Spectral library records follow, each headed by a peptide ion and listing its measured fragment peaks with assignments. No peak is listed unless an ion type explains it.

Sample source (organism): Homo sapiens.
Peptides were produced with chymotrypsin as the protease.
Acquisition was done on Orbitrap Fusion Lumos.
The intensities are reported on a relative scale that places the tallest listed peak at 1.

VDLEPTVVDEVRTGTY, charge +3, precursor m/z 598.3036
(136.075, 0.38) (imm. Y),
(182.081, 0.55) (y1),
(215.101, 0.27) (b2),
(328.185, 0.26) (b3),
(457.225, 0.32) (b4),
(637.311, 0.20) (b6-H2O),
(696.367, 0.43) (y6),
(754.393, 0.19) (b7),
(825.401, 0.43) (y7),
(940.437, 1.00) (y8),
(1039.504, 0.37) (y9)
Estimated confidence: firm, 99%